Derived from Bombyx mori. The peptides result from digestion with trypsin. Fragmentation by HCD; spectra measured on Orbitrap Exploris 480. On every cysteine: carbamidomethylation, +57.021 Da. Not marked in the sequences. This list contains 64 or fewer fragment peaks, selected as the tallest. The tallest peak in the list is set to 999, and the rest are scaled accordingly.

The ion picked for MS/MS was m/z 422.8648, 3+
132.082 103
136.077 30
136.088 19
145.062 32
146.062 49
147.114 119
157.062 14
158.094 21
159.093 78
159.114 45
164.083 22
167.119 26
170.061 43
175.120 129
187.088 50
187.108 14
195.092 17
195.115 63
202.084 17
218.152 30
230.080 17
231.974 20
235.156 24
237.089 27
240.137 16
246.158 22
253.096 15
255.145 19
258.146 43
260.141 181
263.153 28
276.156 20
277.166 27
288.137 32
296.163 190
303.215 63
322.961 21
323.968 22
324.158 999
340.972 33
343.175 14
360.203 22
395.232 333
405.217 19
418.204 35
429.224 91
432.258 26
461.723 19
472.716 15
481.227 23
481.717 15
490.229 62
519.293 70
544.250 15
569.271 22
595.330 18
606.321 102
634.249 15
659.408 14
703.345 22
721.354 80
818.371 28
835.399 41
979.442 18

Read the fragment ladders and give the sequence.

Precursor (3+) at m/z 422.8648: neutral mass 1265.573 Da.

y-ion ladder, read starting at the C-terminus, from H2O plus a proton (19.018):
y1 175.120: +156.102 = R
y2 303.215: +128.095 = K
y3 432.258: +129.043 = E
y4 519.293: +87.035 = S
y5 606.321: +87.028 = S
y6 721.354: +115.033 = D
y7 835.399: +114.045 = N
y9 979.442: +144.043 = a mass that would fit G + S
Taking the last y ion from MH+ leaves 287.14 = a mass that would fit M + R, or T + W

These singly charged ions give only part of the sequence: <gap 287.14><gap 144.043>NDSSEKR.

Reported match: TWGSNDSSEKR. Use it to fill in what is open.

287.14 Da is TW, whose residues add up to 287.127.
144.043 Da is GS, whose residues add up to 144.053.
Total: 1265.564 Da calculated, 1265.573 Da from the precursor.

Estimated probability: 0.99
Matched peaks:
- 158.094: y1-NH3
- 159.093: Imm-W
- 175.120: y1
- 260.141: a2
- 288.137: b2
- 303.215: y2
- 418.204: y7++
- 432.258: y3
- 461.723: y8++
- 481.227: y9-H2O++
- 481.717: y9-NH3++
- 490.229: y9++
- 519.293: y4
- 606.321: y5
- 703.345: y6-H2O
- 721.354: y6
- 818.371: y7-NH3
- 835.399: y7
- 979.442: y9